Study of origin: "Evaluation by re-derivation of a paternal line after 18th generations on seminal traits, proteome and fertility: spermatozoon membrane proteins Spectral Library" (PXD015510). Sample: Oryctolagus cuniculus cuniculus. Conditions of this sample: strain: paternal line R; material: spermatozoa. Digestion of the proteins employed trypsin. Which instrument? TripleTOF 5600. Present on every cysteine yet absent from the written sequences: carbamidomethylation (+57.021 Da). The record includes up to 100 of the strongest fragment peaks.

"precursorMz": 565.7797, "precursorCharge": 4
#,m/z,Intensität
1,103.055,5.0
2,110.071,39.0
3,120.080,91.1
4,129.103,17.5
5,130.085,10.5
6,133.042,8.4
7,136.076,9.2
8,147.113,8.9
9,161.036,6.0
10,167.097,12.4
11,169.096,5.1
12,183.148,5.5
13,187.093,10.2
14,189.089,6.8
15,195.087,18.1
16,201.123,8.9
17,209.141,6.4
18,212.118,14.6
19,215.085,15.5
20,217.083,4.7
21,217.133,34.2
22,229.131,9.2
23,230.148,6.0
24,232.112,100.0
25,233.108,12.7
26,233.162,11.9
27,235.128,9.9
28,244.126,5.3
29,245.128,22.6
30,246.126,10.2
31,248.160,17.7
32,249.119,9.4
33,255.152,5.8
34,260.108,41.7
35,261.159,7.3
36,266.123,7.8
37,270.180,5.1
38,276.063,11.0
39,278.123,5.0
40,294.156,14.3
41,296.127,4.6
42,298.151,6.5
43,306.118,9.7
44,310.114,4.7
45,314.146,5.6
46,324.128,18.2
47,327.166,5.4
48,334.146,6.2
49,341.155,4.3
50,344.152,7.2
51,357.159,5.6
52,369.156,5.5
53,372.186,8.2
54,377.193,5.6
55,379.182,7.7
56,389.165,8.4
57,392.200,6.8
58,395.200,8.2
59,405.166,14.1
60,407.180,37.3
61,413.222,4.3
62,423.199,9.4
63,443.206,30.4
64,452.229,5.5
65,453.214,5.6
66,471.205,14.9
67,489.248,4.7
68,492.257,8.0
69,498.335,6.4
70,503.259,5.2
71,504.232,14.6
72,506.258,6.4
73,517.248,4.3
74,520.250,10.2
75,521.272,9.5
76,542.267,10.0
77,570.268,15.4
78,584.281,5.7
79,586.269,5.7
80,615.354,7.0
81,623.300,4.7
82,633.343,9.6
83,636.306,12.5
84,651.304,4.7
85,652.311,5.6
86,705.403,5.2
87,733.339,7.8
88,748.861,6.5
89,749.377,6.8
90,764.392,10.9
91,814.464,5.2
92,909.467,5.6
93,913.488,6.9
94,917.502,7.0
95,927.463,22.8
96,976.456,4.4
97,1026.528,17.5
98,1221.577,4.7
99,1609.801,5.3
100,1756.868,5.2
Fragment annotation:
110.071	imm. H
120.080	imm. F
129.103	y1-H2O
130.085	y1-NH3
133.042	a1
136.076	imm. Y
147.113	y1
195.087	int(GH)
217.133	int(FP-CO)
230.148	y2-H2O
232.112	a2
245.128	int(FP)
248.160	y2
260.108	b2
261.159	int(FI)
276.063	int(DC)
294.156	int(GHV)
306.118	int(EGH-H2O)
324.128	int(EGH)
379.182	a3
389.165	b3-H2O
392.200	int(FPF)
407.180	b3
423.199	int(EGHV)
503.259	y4-H2O
504.232	b4
517.248	int(KDCI)
521.272	y4
542.267	b13^3
623.300	a5
636.306	y5
651.304	b5
748.861	b12^2
764.392	b6
909.467	y7-H2O
927.463	y7
1026.528	y8
1609.801	y13
1756.868	y14
Shortlist:
#1 CVFPFIFEGHVYKDCITK (high, 99%)
Theoretical neutral mass: 2259.0857 Da
Cleavages seen: 12 of 17
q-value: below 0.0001
Precursor neutral mass: 2259.090 Da